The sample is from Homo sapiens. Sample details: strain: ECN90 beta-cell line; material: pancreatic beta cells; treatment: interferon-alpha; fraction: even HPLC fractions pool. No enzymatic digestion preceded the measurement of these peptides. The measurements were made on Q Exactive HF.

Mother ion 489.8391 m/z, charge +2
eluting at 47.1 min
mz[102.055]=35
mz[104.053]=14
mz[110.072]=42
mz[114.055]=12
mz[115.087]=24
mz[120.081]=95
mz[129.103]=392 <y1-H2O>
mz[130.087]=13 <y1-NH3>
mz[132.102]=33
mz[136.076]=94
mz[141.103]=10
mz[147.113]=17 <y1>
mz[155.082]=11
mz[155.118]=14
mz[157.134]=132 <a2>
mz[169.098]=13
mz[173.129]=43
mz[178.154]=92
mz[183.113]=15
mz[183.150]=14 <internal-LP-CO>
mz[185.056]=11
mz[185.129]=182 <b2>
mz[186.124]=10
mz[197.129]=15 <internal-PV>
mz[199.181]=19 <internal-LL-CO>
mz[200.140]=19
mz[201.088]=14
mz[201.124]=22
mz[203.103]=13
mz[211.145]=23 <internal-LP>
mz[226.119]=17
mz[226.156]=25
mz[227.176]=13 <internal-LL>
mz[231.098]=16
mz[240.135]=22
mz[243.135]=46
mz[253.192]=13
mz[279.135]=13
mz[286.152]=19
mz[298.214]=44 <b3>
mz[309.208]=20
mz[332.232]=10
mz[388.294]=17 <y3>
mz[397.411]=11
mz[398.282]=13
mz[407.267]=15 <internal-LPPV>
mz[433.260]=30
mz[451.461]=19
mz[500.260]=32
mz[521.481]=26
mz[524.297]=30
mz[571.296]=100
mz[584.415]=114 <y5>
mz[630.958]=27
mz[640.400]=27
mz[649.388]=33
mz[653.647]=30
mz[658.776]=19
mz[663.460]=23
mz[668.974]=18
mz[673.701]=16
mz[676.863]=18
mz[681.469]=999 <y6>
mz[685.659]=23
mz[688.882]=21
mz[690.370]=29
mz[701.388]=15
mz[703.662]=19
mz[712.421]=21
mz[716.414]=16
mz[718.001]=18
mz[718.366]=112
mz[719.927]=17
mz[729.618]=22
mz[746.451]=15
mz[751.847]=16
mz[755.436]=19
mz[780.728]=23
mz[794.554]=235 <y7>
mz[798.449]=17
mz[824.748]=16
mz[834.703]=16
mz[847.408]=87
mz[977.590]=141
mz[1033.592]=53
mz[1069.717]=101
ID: ALLPPVLKK
Estimated confidence: 0.99
Alternatives: none
Elemental formula: C48H87N11O10; Calculated mass: 977.6637 Da; Mass error: -0.1 ppm; Intensity explained: 51%; Bond coverage: 5 of 8; Source protein: F-actin-uncapping protein LRRC16A (CARMIL1, Q5VZK9); Position in protein: 1295-1303; Precursor neutral mass: 977.664 Da; Stretches of unproven order: A1-L2, P5-V6, L7-K8